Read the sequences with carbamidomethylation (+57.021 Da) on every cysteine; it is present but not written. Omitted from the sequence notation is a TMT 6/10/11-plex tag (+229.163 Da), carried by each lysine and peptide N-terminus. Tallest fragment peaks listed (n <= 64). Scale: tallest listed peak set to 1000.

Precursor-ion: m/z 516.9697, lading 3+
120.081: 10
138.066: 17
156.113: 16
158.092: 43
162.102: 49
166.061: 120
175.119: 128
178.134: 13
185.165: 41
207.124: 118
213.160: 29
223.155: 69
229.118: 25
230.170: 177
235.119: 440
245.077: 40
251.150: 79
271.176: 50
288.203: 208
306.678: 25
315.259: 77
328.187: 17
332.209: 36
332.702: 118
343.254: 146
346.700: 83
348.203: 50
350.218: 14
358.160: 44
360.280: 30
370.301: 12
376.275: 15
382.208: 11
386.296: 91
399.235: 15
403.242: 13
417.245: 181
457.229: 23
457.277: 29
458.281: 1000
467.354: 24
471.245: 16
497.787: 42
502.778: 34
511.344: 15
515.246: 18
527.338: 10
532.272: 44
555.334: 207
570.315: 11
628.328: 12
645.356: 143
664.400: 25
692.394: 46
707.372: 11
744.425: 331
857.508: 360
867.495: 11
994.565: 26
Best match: LDPHLVLDQ[Deamidated]LR
Conf.: very strong
Modifications: deamidation on Q9
Monoisotopic mass: 1547.8874 Da
Error: -0.1 ppm
Backbone bonds with an ion: 10 of 10
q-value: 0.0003
Observed mass: 1547.887 Da
Residues whose order the peaks leave open: none
Labelled peaks:
158.092,y1-NH3
175.119,y1
185.165,int(LV-CO)
207.124,int(PH-CO)
213.160,int(LV)
223.155,int(HL-CO)
229.118,int(LD)
230.170,cleaved tag
235.119,int(PH)
245.077,int(DQ[Deamidated])
251.150,int(HL)
271.176,y2-NH3
288.203,y2
315.259,a1
328.187,int(VLD)
343.254,b1
346.700,b4^2+
348.203,int(PHL)
350.218,int(HLV)
358.160,int(LDQ[Deamidated])
399.235,y3-H2O
403.242,b5^2+
417.245,y3
457.229,int(VLDQ[Deamidated])
458.281,b2
471.245,int(LDQ[Deamidated]L)
497.787,y8^2+
515.246,y4-NH3
527.338,a3
532.272,y4
555.334,b3
628.328,y5-NH3
645.356,y5
664.400,a4
692.394,b4
744.425,y6
857.508,y7
994.565,y8

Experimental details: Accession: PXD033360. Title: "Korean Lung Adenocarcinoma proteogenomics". Sampled organism(s): Homo sapiens. Proteogenomic study of lung adenocarcinoma in never-smokers lacking EGFR and ALK alterations, integrating genome, transcriptome and TMT-based proteome and phosphoproteome of tumors and adjacent normal tissue. Tumors were classified into proliferation, immune, angiogenesis and metabolism subgroups with distinct outcomes. Each run is one high-pH fraction of a TMT 10-plex set mixing several patients' samples. The sample: material: lung tissue; clinical group: never-smoker lung adenocarcinoma without EGFR or ALK alteration; extract: tryptic peptides, high-pH reversed-phase fraction, global proteome; fraction: 10. The peptides result from digestion with trypsin. Instrument and fragmentation method: Q Exactive, HCD.